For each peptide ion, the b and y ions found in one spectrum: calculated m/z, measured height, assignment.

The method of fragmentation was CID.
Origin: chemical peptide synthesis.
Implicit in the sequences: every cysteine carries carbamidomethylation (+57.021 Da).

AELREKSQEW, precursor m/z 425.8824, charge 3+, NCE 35
201.087   130 [b2+],
205.097   260 [y1+],
364.208   20 [b6++],
407.725   50 [b7++],
471.754   70 [b8++],
481.738   30 [y7++],
536.275   1000 [b9++],
538.280   500 [y8++],
599.315   10 [b5+],
602.801   70 [y9++]

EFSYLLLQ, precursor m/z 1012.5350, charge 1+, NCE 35
364.150   40 [b3+],
373.245   30 [y3+],
486.329   30 [y4+],
640.298   110 [b5+],
649.392   60 [y5+],
736.424   130 [y6+],
753.382   520 [b6+],
866.466   1000 [b7+],
883.492   70 [y7+]

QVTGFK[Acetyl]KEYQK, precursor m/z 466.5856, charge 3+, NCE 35
147.113   220 [y1+],
228.134   20 [b2+],
275.171   70 [y2+],
284.142   20 [y4++],
329.182   40 [b3+],
348.190   360 [y5++],
352.192   30 [b6++],
386.203   20 [b4+],
416.240   20 [b7++],
438.235   480 [y3+],
480.761   310 [b8++],
506.777   40 [y7++],
533.272   150 [b5+],
535.287   40 [y8++],
562.293   240 [b9++],
567.277   1000 [y4+],
626.322   300 [b10++],
635.346   440 [y10++],
695.372   250 [y5+],
703.377   410 [b6+],
831.472   40 [b7+],
865.478   20 [y6+],
960.515   70 [b8+],
1123.578   70 [b9+]

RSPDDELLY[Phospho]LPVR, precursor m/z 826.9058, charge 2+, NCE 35
244.140   40 [b2+],
341.193   20 [b3+],
371.240   250 [y3+],
456.220   380 [b4+],
484.324   240 [y4+],
541.786   10 [y8++],
571.247   1000 [b5+],
585.247   40 [b9++],
656.813   20 [y10++],
690.316   10 [b11++],
700.290   190 [b6+],
705.339   30 [y11++],
727.354   250 [y5+],
739.850   40 [b12++],
748.855   20 [y12++],
813.374   150 [b7+],
840.438   160 [y6+],
926.458   280 [b8+],
953.522   300 [y7+],
1082.565   500 [y8+],
1169.487   290 [b9+],
1197.592   550 [y9+],
1282.572   360 [b10+],
1312.618   70 [y10+],
1379.624   10 [b11+],
1409.671   280 [y11+],
1478.693   210 [b12+],
1496.703   90 [y12+]

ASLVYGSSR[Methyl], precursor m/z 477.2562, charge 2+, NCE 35
159.076   10 [b2+],
189.135   10 [y1+],
272.160   120 [b3+],
276.167   30 [y2+],
363.199   60 [y3+],
371.229   540 [b4+],
398.222   170 [y7++],
420.220   580 [y4+],
441.738   20 [y8++],
534.292   310 [b5+],
583.283   1000 [y5+],
591.314   40 [b6+],
678.346   20 [b7+],
682.352   260 [y6+],
765.378   10 [b8+],
795.436   60 [y7+]

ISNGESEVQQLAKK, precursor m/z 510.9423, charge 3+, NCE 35
201.123   60 [b2+],
580.320   20 [y10++],
608.830   140 [y11++],
665.852   1000 [y12++],
692.857   10 [b13++],
709.368   980 [y13++],
715.446   40 [y6+]

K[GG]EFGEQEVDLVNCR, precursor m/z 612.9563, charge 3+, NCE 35
274.634   10 [y4++],
331.176   40 [y5++],
335.150   100 [y2+],
372.188   70 [b2+],
388.690   40 [y6++],
417.193   40 [b6++],
438.224   80 [y7++],
449.193   820 [y3+],
481.714   150 [b7++],
502.745   10 [y8++],
519.256   20 [b3+],
531.249   660 [b8++],
548.261   740 [y4+],
566.774   50 [y9++],
576.278   40 [b4+],
588.762   340 [b9++],
631.296   140 [y10++],
645.304   1000 [b10++],
659.806   10 [y11++],
661.345   190 [y5+],
694.838   830 [b11++],
705.320   60 [b5+],
733.341   30 [y12++],
751.860   150 [b12++],
776.372   610 [y6+],
831.875   50 [b13++],
833.379   70 [b6+],
875.440   80 [y7+],
962.421   150 [b7+],
1004.483   20 [y8+],
1061.490   50 [b8+],
1176.517   40 [b9+],
1289.601   10 [b10+]

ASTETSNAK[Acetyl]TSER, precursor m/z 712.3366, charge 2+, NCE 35
304.162   110 [y2+],
389.167   80 [b4+],
391.194   440 [y3+],
490.214   110 [b5+],
492.241   1000 [y4+],
518.257   40 [y9++],
577.246   50 [b6+],
582.778   50 [y10++],
633.302   440 [y11++],
662.347   700 [y5+],
676.818   70 [y12++],
691.289   90 [b7+],
733.384   440 [y6+],
762.326   180 [b8+],
847.427   420 [y7+],
932.432   300 [b9+],
934.459   710 [y8+],
1033.480   170 [b10+],
1035.506   640 [y9+],
1120.512   60 [b11+],
1164.549   80 [y10+],
1249.554   70 [b12+],
1265.597   30 [y11+]